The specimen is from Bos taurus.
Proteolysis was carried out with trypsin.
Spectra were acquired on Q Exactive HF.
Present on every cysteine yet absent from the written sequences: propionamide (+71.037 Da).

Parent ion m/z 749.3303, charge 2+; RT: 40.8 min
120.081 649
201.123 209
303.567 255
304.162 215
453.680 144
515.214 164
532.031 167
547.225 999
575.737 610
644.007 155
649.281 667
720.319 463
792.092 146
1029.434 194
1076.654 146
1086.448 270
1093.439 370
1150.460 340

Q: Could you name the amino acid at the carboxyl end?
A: The residue is arginine (R).

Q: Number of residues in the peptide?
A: 13 residues.

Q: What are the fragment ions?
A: {"y(2)": 304.162, "y(5)": 649.281, "y(6)": 720.319, "y(9)": 1093.439, "y(9)(2+)": 547.225, "y(10)": 1150.460, "y(10)(2+)": 575.737, "b(2)": 201.123, "immonium F": 120.081}

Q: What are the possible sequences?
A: ISFGPEM(+15.99)ASEEER 95%

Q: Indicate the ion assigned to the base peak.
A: What appears at m/z 547.225 is y(9)(2+), namely the last 9 residues (PEMASEEER), charge 2+.

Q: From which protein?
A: Ribosyldihydronicotinamide dehydrogenase [quinone] (NQO2, Q3SZT2), residues 189 to 201.

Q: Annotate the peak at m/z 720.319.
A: What appears at m/z 720.319 is y(6), namely the last 6 residues (ASEEER), charge 1+.